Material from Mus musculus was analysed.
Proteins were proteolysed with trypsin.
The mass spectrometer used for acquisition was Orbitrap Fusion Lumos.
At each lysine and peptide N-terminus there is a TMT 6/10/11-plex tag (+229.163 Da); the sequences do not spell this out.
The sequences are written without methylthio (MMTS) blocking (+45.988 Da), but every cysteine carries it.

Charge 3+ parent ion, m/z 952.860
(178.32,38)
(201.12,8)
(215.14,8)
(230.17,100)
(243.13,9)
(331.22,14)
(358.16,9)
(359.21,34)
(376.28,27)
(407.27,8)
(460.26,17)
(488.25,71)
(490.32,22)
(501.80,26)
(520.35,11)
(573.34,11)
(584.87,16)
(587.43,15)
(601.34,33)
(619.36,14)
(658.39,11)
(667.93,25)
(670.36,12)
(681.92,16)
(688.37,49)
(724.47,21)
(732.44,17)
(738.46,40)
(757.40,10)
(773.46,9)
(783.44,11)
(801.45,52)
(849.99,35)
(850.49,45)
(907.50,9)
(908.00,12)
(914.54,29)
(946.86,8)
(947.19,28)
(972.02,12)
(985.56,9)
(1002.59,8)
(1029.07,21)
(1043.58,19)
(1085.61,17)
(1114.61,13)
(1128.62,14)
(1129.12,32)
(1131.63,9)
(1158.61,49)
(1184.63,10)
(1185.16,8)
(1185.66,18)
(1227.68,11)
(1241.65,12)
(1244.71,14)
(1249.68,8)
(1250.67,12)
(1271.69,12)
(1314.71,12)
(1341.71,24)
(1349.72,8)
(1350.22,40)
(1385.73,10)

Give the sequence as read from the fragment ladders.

The precursor ion (m/z 952.860, charge 3+) has a neutral mass of 2855.558 Da.

Take water plus a proton (19.018) as the start and read the y series from the C-terminus:
y1 376.28: +357.26 = K(+229.16)
y2 490.32: +114.04 = N
y3 619.36: +129.04 = E
y4 732.44: +113.08 = L/I
y6 1002.59: +270.15 = a gap, perhaps N + R
y7 1131.63: +129.04 = E
y8 1244.71: +113.08 = L/I
Last y ion to whole peptide (MH+): 1611.86 = a gap, not read here

The b-ion series, read from the N-terminus, with a start of 1.007 (one proton):
b1 359.21: +358.20 = E with the terminal +229.16
b2 488.25: +129.04 = E
b3 601.34: +113.09 = L/I
b4 688.37: +87.03 = S
b5 801.45: +113.08 = L/I
b6 914.54: +113.09 = L/I
b7 1043.58: +129.04 = E
b8 1158.61: +115.03 = D
b9 1271.69: +113.08 = L/I
b10 1385.73: +114.04 = N

Between the cleavages of b 1385.73 and y 1244.71, by the precursor mass: 227.13 = a gap, perhaps A + R, or L/I + N, or Q + V

Partial sequence: EELSLLEDLN(227.13 Da)LE(270.15 Da)LENK. Read L as L or I.

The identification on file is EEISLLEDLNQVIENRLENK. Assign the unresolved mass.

QV accounts for the 227.13 gap (calc. 227.127).
NR accounts for the 270.15 gap (calc. 270.144).
Calculated mass 2855.565 Da; observed 2855.558 Da.

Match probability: 99%
Fragment ions: {"201.12": "internal IS", "215.14": "internal EI-CO", "230.17": "tag ion", "243.13": "internal EI", "331.22": "a1", "358.16": "internal LED", "359.21": "b1", "376.28": "y1", "460.26": "a2", "488.25": "b2", "490.32": "y2", "501.80": "y6²⁺", "573.34": "a3", "601.34": "b3", "619.36": "y3", "670.36": "b4-H2O", "688.37": "b4", "732.44": "y4", "773.46": "a5", "783.44": "b5-H2O", "801.45": "b5", "849.99": "y12²⁺", "850.49": "y12²⁺+i", "907.50": "y13²⁺", "908.00": "y13²⁺+i", "914.54": "b6", "946.86": "parent-H2O³⁺", "947.19": "parent-NH3³⁺", "972.02": "y14²⁺", "985.56": "y6-NH3", "1002.59": "y6", "1043.58": "b7", "1114.61": "y7-NH3", "1128.62": "y17²⁺", "1129.12": "y17²⁺+i", "1131.63": "y7", "1158.61": "b8", "1185.16": "y18²⁺", "1185.66": "y18²⁺+i", "1227.68": "y8-NH3", "1244.71": "y8", "1249.68": "y19²⁺", "1271.69": "b9", "1385.73": "b10"}